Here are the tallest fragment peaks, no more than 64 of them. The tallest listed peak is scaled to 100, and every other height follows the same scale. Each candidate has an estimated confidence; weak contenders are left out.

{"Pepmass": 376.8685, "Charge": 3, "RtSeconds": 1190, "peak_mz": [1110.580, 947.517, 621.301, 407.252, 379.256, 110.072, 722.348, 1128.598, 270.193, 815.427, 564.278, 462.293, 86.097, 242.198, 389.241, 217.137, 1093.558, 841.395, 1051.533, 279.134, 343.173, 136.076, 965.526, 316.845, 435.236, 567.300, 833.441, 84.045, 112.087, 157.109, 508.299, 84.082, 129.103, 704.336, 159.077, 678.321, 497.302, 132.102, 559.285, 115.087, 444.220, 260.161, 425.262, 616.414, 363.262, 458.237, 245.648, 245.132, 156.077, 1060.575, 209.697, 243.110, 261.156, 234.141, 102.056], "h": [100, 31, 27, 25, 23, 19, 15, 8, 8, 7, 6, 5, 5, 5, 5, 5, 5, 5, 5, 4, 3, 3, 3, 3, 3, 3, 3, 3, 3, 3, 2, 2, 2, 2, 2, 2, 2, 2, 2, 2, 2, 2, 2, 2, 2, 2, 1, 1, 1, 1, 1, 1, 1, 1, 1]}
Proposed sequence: RIHTGERPY (confidence 0.50) or RLHTGERPY (confidence 0.50)
I/L variants: identical fragment masses.
Fragment matches for the first candidate:
279.134 y2
435.236 y3
564.278 y4
621.301 y5
722.348 y6
270.193 b2
407.252 b3
508.299 b4
947.517 b8
704.336 y6-18
841.395 y7-18
389.241 b3-18
245.648 b4-18(2+)
833.441 b7-17
242.198 a2
379.256 a3
1128.598 p
159.077 int. TG
343.173 int. GER
444.220 int. TGER
84.045 Imm-E-18
86.097 Imm-L/I
102.056 Imm-E
110.072 Imm-H
112.087 Imm-R-17
136.076 Imm-Y

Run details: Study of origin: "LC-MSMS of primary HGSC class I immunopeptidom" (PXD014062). Organism(s): Homo sapiens. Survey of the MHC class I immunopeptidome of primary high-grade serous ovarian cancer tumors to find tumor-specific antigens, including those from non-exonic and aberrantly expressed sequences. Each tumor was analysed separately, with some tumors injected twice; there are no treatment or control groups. Sample conditions: material: ovarian tumor tissue; clinical group: high-grade serous ovarian carcinoma; extract: MHC class I immunoprecipitated peptides (W6/32). A protease was not used on the sample before the peptides were measured. What were the spectra measured on? Q Exactive HF.